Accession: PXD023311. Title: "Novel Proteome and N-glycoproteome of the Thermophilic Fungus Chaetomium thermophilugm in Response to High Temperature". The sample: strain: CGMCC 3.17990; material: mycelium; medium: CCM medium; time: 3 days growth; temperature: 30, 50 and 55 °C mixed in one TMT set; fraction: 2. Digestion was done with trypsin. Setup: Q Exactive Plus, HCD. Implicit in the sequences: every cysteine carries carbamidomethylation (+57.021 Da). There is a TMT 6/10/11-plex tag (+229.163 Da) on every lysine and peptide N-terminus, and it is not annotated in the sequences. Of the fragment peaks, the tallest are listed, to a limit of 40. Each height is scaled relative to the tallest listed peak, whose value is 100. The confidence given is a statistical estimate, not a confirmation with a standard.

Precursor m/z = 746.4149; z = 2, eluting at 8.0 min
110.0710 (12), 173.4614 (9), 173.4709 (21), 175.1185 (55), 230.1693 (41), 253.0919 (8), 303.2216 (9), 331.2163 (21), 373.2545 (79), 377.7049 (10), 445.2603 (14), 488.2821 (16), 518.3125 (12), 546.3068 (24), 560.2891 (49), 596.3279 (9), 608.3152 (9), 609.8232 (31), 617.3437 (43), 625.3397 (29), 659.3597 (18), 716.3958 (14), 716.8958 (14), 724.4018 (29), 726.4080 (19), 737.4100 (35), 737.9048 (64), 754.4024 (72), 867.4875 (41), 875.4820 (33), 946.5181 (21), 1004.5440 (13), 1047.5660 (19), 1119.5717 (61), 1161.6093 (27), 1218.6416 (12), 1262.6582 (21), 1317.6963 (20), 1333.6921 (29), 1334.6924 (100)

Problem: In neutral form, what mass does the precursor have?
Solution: Taking the proton mass 1.00728 off the m/z and then multiplying by 2 gives 1490.815 Da.

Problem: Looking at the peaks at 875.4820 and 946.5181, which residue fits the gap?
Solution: A residue mass of 71.0371, that of alanine (A), matches the observed gap of 71.0361.

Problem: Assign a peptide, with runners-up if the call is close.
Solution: TNTAHIHDVVR [high, 99%]

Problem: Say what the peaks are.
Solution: 110.0710 is immonium H | 175.1185 is y1 | 230.1693 is intact tag | 253.0919 is HD internal | 303.2216 is a1 | 331.2163 is b1 | 373.2545 is y3 | 377.7049 is b5^2 | 445.2603 is b2 | 488.2821 is y4 | 518.3125 is a3 | 546.3068 is b3 | 560.2891 is b8^2 | 608.3152 is y5-NH3 | 609.8232 is b9^2 | 617.3437 is b4 | 625.3397 is y5 | 659.3597 is b10^2 | 726.4080 is a5 | 737.4100 is precursor-H2O^2 | 737.9048 is precursor-NH3^2 | 754.4024 is b5 | 867.4875 is b6 | 875.4820 is y7 | 946.5181 is y8 | 1004.5440 is b7 | 1047.5660 is y9 | 1119.5717 is b8 | 1161.6093 is y10 | 1218.6416 is b9 | 1317.6963 is b10

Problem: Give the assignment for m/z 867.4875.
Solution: Ion b6 is the peak at m/z 867.4875: the first 6 residues (TNTAHI), charge 1+.